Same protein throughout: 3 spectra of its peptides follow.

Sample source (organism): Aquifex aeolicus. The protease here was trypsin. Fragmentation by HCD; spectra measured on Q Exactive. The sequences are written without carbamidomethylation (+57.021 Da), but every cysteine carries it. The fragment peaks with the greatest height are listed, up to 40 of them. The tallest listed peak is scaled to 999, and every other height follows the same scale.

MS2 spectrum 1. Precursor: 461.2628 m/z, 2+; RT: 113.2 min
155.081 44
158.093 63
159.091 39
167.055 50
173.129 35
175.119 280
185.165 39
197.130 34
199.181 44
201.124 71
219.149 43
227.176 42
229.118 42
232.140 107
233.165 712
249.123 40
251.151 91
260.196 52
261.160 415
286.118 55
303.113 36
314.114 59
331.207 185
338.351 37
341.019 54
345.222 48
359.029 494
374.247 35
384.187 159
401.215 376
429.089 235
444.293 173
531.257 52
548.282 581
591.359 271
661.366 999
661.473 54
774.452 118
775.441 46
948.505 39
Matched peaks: 175.119 [y1]; 401.215 [y3]; 548.282 [y4]; 661.366 [y5]; 774.452 [y6]; 261.160 [b2]; 374.247 [b3]; 158.093 [y1-NH3]; 384.187 [y3-NH3]; 531.257 [y4-NH3]; 233.165 [a2]; 199.181 [int LI-CO]; 227.176 [int LI]
Suggested sequence: FLIFPER, 0.99

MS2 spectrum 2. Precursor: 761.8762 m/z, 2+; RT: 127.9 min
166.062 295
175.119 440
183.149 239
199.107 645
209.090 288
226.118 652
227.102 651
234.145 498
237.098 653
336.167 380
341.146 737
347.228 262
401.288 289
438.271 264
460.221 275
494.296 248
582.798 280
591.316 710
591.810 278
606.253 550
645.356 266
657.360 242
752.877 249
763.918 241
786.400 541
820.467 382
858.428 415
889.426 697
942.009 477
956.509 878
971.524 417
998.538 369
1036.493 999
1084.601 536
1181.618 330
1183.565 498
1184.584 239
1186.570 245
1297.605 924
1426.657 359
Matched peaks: 234.145 [y2]; 347.228 [y3]; 494.296 [y4]; 657.360 [y5]; 786.400 [y6]; 956.509 [y8]; 1181.618 [y10]; 591.316 [y10^2]; 227.102 [b2]; 582.798 [y10-NH3^2]; 209.090 [b2-H2O]; 606.253 [b6-H2O]; 199.107 [a2]; 341.146 [int DPQ]
Suggested sequence: EPDPQGIEYFLSK, 0.99

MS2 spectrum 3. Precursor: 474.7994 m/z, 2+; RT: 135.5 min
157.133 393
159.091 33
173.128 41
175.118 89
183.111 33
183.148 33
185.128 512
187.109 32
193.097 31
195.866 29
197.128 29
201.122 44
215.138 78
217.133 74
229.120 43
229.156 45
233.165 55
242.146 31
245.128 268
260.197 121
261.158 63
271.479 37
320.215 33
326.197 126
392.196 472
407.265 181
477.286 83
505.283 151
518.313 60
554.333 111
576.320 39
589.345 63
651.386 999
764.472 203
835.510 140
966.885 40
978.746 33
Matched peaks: 260.197 [y2]; 407.265 [y3]; 554.333 [y4]; 651.386 [y5]; 326.197 [y5^2]; 764.472 [y6]; 835.510 [y7]; 185.128 [b2]; 157.133 [a2]; 217.133 [int PF-CO]; 233.165 [int FL-CO]; 245.128 [int PF]; 261.158 [int FL]; 392.196 [int PFF]; 505.283 [int IPFF]
Suggested sequence: LAIPFFLK, 0.99

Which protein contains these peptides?
DUF4214 domain-containing protein (aq_1079, O67172).

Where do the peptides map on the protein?
EPDPQGIEYFLSK (74-86), LAIPFFLK (120-127), FLIFPER (141-147).

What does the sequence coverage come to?
The sequence coverage is 28 of 416 residues, equal to 7%.